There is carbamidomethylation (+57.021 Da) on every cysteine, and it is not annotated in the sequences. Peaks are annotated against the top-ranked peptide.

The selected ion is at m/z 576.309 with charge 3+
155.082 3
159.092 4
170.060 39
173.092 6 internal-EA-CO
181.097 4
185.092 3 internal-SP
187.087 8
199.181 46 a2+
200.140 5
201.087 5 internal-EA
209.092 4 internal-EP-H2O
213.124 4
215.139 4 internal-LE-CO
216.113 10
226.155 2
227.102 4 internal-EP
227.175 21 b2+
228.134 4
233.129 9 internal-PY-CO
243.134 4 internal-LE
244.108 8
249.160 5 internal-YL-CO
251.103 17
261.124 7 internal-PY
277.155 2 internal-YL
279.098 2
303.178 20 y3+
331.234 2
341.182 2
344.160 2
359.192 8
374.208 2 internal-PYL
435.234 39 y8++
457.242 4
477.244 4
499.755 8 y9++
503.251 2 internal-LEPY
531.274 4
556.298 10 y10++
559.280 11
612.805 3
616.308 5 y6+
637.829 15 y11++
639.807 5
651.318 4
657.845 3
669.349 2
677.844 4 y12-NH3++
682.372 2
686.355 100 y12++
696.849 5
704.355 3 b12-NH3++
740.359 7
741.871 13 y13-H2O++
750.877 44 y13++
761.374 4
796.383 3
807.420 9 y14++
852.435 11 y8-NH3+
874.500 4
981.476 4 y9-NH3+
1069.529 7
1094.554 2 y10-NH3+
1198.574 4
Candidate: LLEPYLEPRSPEARG - 0.99
Modifications: none | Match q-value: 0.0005 | Taxon: Mus musculus | Residues whose order the peaks leave open: P8-R9, S10-E12, A13-G15

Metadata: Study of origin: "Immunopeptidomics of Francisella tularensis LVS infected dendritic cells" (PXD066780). Note that the peptides were measured with no protease digestion. The instrument used was Q Exactive.